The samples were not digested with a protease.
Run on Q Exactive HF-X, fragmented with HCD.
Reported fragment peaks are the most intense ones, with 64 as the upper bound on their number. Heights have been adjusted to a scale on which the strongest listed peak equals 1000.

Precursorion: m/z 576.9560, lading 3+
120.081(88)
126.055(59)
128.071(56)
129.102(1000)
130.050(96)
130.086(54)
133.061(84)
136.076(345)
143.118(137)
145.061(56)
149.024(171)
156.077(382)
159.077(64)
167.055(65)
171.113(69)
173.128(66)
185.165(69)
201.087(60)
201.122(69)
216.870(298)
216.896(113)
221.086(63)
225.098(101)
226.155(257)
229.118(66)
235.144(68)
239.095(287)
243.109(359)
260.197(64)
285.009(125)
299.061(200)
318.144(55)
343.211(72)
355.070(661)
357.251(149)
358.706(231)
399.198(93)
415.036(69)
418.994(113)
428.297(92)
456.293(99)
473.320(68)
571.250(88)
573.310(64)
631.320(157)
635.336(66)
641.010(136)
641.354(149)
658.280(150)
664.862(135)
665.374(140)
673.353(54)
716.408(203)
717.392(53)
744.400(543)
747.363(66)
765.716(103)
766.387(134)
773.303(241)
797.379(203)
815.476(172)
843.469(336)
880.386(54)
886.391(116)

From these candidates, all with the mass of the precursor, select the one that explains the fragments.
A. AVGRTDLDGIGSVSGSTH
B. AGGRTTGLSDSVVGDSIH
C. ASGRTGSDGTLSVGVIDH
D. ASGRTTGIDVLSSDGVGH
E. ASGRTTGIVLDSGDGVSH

The answer is ASGRTTGIVLDSGDGVSH, option E. b and y ions matched in the spectrum: 2 for A, 1 for B, 2 for C, 6 for D and 11 for E.

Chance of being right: 99%
Fragment ions: y1 156.077; b2 159.077; y2-H2O 225.098; y2 243.109; y4 399.198; y6 571.250; b7 631.320; y7 658.280; a8 716.408; b8 744.400; y8 773.303; a9 815.476; b9 843.469; y9 886.391